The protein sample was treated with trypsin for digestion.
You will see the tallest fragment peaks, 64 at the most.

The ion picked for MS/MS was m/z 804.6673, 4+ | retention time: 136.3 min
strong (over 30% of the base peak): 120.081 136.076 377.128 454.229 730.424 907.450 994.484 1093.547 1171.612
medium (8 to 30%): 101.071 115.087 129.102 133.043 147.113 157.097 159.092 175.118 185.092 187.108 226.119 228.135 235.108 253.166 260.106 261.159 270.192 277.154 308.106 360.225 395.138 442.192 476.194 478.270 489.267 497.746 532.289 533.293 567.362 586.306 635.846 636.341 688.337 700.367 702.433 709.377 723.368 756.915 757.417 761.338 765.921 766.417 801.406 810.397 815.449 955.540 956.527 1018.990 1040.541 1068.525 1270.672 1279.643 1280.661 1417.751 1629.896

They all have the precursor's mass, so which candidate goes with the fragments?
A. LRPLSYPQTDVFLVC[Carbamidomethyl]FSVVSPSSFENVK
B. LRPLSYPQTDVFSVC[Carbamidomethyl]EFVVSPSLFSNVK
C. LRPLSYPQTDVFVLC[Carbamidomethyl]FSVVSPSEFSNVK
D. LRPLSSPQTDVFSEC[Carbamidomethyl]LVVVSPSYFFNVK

Answer: A (LRPLSYPQTDVFLVC[Carbamidomethyl]FSVVSPSSFENVK).

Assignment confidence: confident, 99%
Peaks accounted for: 147.113 [y1]; 360.225 [y3]; 489.267 [y4]; 636.341 [y5]; 723.368 [y6]; 810.397 [y7]; 907.450 [y8]; 454.229 [y8++]; 994.484 [y9]; 497.746 [y9++]; 1093.547 [y10]; 1279.643 [y12]; 270.192 [b2]; 567.362 [b5]; 730.424 [b6]; 955.540 [b8]; 478.270 [b8++]; 1171.612 [b10]; 586.306 [b10++]; 1270.672 [b11]; 635.846 [b11++]; 1417.751 [b12]; 709.377 [b12++]; 765.921 [b13++]; 1629.896 [b14]; 815.449 [b14++]; 129.102 [y1-H2O]; 253.166 [b2-NH3]; 175.118 [b3-H2O++]; 700.367 [b12-H2O++]; 756.915 [b13-H2O++]; 757.417 [b13-NH3++]; 702.433 [a6]; 157.097 [int(SP-CO)]; 185.092 [int(SP)]; 187.108 [int(SV)]; 226.119 [int(PQ)]; 235.108 [int(FS)]; 260.106 [int(VC[Carbamidomethyl])]; 261.159 [int(FL)]; 308.106 [int(C[Carbamidomethyl]F)]; 377.128 [int(C[Carbamidomethyl]FS-H2O)]; 395.138 [int(C[Carbamidomethyl]FS)]; 442.192 [int(PQTD)]; 101.071 [immonium Q]; 120.081 [immonium F]; 133.043 [immonium C(cam)]; 136.076 [immonium Y]; 766.417 [b13++ isotope]